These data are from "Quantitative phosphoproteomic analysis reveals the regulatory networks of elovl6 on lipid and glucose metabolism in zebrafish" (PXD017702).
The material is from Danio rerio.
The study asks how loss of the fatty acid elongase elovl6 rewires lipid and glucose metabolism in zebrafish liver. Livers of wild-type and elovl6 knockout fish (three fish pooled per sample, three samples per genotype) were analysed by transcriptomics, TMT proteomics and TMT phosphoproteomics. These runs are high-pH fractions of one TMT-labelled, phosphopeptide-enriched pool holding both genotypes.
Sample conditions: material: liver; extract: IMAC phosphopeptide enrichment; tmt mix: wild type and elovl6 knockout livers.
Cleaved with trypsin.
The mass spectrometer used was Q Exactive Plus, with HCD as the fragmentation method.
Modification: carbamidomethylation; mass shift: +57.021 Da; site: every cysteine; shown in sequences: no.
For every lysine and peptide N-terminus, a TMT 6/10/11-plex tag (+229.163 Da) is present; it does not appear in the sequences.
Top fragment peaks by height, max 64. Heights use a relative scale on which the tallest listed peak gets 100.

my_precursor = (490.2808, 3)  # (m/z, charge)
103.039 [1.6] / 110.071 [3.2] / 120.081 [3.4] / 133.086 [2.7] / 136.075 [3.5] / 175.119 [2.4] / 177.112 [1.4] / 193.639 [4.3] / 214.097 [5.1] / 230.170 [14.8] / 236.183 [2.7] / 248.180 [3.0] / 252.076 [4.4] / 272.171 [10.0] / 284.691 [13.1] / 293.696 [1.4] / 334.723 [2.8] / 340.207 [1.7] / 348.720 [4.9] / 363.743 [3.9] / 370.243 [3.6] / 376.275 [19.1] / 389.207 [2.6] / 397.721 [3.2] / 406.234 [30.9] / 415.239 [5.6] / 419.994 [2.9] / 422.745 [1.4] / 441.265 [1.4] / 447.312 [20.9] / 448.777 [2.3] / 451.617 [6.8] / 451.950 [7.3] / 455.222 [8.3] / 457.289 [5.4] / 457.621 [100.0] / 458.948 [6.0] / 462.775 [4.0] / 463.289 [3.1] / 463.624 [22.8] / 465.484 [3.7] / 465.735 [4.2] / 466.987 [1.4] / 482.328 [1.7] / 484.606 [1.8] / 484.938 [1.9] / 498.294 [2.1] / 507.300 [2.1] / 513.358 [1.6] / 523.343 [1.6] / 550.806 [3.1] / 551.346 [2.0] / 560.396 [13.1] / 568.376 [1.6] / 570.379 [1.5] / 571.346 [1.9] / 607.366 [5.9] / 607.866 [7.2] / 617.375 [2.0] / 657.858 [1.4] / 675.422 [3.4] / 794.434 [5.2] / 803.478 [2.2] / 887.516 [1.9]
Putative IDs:
#1 RIS[Phospho]QDLAK 55%
#2 RLS[Phospho]QDLAK 40%
The I/L forms fit the peaks equally well.
Precursor neutral mass: 1467.821 Da
Assigned peaks, taking the likeliest candidate: b1²⁺ 193.639 | intact tag 230.170 | b3-H3PO4²⁺ 284.691 | b4-H3PO4²⁺ 348.720 | y1 376.275 | b5-H3PO4²⁺ 406.234 | y2 447.312 | b5²⁺ 455.222 | precursor-H3PO4³⁺ 457.621 | b6-H3PO4²⁺ 462.775 | b2-NH3 482.328 | precursor-NH3³⁺ 484.606 | precursor-NH3³⁺ 13C 484.938 | b7-H3PO4²⁺ 498.294 | y3 560.396 | b3-H3PO4 568.376 | y4 675.422 | y5 803.478